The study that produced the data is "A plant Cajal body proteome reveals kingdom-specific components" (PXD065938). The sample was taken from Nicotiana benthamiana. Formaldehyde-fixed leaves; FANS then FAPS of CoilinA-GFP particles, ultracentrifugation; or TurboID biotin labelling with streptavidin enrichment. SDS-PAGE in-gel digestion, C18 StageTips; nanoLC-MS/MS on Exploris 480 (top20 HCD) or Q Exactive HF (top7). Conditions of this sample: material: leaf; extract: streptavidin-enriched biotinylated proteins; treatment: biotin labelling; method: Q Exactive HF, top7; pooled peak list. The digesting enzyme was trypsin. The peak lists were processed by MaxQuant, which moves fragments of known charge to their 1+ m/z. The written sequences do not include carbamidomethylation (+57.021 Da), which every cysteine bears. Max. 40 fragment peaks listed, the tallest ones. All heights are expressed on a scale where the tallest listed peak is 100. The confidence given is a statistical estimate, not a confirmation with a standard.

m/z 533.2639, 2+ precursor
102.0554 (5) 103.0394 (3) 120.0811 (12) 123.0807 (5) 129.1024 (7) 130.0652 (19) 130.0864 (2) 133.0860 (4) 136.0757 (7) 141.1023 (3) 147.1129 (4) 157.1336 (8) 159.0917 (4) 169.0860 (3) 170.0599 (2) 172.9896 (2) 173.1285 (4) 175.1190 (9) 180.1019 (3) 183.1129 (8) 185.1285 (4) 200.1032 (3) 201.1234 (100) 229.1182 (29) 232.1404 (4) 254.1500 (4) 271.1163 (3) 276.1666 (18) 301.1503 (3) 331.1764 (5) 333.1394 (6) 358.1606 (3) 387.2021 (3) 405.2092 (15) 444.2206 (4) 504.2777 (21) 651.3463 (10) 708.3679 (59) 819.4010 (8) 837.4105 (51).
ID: DLEGFVETR
Estimated probability: 99%
Alternative assignments: none
Molecular formula: C46H72N12O17
Precursor mass error: -0.6 ppm
Bonds covered: 7 of 8
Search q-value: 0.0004
Order not fixed by the main ion series: D1-L2
Ion assignments: {"y1 +R": 175.1190, "y2 +T": 276.1666, "y3 +E": 405.2092, "y4 +V": 504.2777, "y5 +F": 651.3463, "y6 +G": 708.3679, "y7 +E": 837.4105, "b2 +DL": 229.1182, "b3 +E": 358.1606, "y3-H2O": 387.2021, "y7-H2O": 819.4010, "a2": 201.1234, "imm E": 102.0554, "imm F": 120.0811}